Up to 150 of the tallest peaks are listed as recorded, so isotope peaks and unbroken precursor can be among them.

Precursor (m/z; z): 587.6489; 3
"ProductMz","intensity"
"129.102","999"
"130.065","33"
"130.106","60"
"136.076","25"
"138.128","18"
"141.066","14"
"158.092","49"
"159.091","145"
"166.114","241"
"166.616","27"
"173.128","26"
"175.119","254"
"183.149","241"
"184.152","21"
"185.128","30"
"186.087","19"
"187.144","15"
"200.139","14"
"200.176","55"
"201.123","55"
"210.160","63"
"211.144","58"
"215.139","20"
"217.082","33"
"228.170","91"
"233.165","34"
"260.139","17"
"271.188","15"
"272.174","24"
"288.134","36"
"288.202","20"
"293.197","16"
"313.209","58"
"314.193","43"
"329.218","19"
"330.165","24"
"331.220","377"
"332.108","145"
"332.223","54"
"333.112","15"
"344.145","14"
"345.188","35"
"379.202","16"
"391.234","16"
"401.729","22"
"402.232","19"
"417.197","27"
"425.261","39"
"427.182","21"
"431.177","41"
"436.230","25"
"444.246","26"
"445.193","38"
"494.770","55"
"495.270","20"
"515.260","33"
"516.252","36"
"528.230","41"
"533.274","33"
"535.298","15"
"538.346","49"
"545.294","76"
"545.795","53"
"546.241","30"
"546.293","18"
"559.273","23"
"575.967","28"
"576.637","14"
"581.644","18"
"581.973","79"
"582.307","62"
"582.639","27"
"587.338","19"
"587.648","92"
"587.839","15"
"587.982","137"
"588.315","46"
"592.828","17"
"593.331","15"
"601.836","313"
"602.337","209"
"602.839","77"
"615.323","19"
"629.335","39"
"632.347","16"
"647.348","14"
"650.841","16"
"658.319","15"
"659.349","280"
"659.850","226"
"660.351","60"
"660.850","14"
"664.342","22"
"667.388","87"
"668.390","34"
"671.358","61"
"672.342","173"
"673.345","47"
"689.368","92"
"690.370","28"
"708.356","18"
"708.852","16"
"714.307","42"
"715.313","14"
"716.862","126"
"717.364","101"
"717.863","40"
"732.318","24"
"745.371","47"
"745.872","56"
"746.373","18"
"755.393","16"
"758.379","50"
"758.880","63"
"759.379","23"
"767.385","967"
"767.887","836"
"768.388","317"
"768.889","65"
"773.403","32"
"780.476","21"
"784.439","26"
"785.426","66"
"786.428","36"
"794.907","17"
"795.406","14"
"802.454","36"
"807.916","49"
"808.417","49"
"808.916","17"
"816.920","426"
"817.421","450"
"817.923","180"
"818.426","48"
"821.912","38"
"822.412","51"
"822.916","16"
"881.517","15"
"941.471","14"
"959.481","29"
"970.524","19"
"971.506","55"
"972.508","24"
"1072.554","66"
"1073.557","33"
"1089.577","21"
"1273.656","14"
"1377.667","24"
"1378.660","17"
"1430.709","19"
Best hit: KVTDDITWIGVSDRR
Match confidence: high
Formula: C76H125N23O25
Calculated mass: 1759.9217 Da
Mass error: +1.8 ppm
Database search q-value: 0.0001
Precursor neutral mass: 1759.925 Da
Order taken from the database: S12-D13
Assignments: 767.385 y13++, 767.887 y13++ isotope, 817.421 y14++ isotope, 816.920 y14++, 331.220 y2, 768.388 y13++ 2nd isotope, 601.836 y10++, 659.349 y11++, 175.119 y1, 166.114 y2++, 659.850 y11++ isotope, 602.337 y10++ isotope, 817.923 y14++ 2nd isotope, 672.342 y6-NH3, 159.091 imm(W), 332.108 int(TDD), 587.982 p+++ isotope, 716.862 y12++, 717.364 y12++ isotope, 587.648 p+++, 689.368 y6, 228.170 b2, 581.973 p-NH3+++, 602.839 y10++ 2nd isotope, 545.294 y9++, 785.426 y7-NH3, 768.889 y13++ 3rd isotope, 210.160 b2-H2O, 758.880 y13-H2O++ isotope, 582.307 p-NH3+++ isotope, 671.358 y6-H2O, 660.351 y11++ 2nd isotope, 211.144 b2-NH3, 313.209 y2-H2O, 971.506 y8-NH3, 201.123 int(VT), 200.176 a2, 494.770 y8++, 332.223 y2 isotope, 545.795 y9++ isotope, 758.379 y13-H2O++, 158.092 y1-NH3, 808.417 y14-H2O++ isotope, 807.916 y14-H2O++, 818.426 y14++ 3rd isotope, 673.345 y6-NH3 isotope, 588.315 p+++ 2nd isotope, 314.193 y2-NH3, 431.177 int(VTDD), 717.863 y12++ 2nd isotope, 445.193 int(TDDI), 802.454 y7, 516.252 y4-NH3, 786.428 y7-NH3 isotope, 288.134 int(TW), 345.188 y6++, 217.082 int(TD), 533.274 y4, 773.403 b7, 959.481 b8, 690.370 y6 isotope, 166.616 y2++ isotope, 582.639 p-NH3+++ 2nd isotope, 784.439 y7-H2O, 444.246 b4, 173.128 int(VT-CO), 330.165 int(DIT), 972.508 y8-NH3 isotope, 759.379 y13-H2O++ 2nd isotope, 559.273 b5, 401.729 y7++, 1089.577 y9, 215.139 int(IT), 495.270 y8++ isotope, 402.232 y7++ isotope, 1430.709 b13, 970.524 y8-H2O, 329.218 b3, 615.323 y5-NH3, 581.644 p-H2O+++, 546.293 y9++ 2nd isotope, 808.916 y14-H2O++ 2nd isotope, 260.139 int(TW-CO), 592.828 y10-H2O++, 632.347 y5, 755.393 b7-H2O, 650.841 y11-NH3++, 333.112 int(TDD) isotope, 593.331 y10-H2O++ isotope, 187.144 int(IT-CO), 344.145 int(DDI), 660.850 y11++ 3rd isotope, 941.471 b8-H2O

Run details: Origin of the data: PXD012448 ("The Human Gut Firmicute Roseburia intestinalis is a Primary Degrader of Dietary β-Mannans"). The analysed material came from Roseburia intestinalis L1-82. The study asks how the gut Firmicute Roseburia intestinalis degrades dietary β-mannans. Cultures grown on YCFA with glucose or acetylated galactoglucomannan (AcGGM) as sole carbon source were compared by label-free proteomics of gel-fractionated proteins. Experimental condition: strain: L1-82; genome: PRJNA30005; medium: YCFA with 0.5% glucose; time: mid-exponential phase. The proteins underwent trypsin digestion. Spectra from Q Exactive, fragmentation method HCD.